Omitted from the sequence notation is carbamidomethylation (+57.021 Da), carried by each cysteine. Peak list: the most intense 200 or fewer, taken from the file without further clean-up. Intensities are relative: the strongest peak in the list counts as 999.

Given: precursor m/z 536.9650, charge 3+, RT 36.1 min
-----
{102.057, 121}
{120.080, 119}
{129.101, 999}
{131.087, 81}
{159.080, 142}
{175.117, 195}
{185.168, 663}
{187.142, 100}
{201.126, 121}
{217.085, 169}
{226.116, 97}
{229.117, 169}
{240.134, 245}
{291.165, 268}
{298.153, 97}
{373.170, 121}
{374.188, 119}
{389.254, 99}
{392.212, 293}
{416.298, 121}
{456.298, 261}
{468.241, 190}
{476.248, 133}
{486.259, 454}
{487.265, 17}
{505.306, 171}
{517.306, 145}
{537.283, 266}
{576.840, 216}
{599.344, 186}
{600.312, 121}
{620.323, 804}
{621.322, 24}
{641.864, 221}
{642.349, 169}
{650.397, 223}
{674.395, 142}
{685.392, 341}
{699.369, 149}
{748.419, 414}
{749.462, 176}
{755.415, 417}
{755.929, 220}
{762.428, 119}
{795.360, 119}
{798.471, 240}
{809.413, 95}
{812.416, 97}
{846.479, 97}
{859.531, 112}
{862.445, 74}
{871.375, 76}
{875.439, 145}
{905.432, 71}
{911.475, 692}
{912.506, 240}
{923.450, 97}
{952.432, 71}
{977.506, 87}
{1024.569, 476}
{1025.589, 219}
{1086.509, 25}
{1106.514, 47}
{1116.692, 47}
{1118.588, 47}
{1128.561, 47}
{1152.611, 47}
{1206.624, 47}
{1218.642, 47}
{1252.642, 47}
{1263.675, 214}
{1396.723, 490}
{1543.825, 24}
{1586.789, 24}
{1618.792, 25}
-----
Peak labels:
- 291.165: y3 +SGK
- 392.212: y4 +T
- 505.306: y5 +L
- 620.323: y6 +D
- 748.419: y7 +K
- 911.475: y8 +Y
- 1024.569: y9 +I
- 576.840: y10^2 +K
- 1396.723: y12 +DE
- 755.415: y13^2 +I
- 129.101: y1-18
- 1263.675: y11-18
- 185.168: a2
- 373.170: int DEK
- 486.259: int IDEK
- 487.265: int IDEK M+1
- 621.322: y6 M+1
Leading candidate: VIDEKIYKDLTSGK, very strong, 99%
Mods: none
Formula: C72H121N17O24
Share of listed intensity explained: 48%
Bonds covered: 10 of 13
Precursor neutral mass: 1607.873 Da
Order taken from the database: D3-E4, S12-K14

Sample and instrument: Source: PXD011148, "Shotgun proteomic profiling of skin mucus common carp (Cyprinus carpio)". Organism(s): Cyprinus carpio. Sample details: material: skin mucus; treatment: Ichthyophthirius multifiliis exposure by cohabitation; time: 9 days post-exposure; group: exposed 9 days. Proteolytic enzyme: trypsin. Note that the instrument was TripleTOF 5600.